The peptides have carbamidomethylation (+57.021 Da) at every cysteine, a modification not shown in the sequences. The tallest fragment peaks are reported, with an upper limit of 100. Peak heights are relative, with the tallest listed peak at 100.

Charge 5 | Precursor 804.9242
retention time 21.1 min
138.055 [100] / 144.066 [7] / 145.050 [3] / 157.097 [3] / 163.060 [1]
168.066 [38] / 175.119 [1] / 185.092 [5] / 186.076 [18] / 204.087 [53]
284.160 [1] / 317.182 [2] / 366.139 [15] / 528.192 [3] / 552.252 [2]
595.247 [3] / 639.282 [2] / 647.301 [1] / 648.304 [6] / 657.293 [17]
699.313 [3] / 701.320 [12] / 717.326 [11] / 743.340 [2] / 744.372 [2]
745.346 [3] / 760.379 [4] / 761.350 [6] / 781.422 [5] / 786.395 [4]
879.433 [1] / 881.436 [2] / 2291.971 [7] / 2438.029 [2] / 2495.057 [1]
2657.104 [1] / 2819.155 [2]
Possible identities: no reliable match
Neutral mass: 4019.585 Da

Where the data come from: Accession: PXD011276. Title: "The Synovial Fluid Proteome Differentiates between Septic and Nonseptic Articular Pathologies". Sample from Equus caballus. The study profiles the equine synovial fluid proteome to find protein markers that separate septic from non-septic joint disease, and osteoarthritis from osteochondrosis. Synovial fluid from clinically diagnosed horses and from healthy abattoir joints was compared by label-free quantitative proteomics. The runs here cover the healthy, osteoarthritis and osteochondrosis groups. Recorded for this sample: material: synovial fluid; health: osteoarthritis; extract: ProteoMiner low-abundance protein enrichment, on-bead tryptic digest. Protein cleavage by trypsin. The measurements were made on Q Exactive.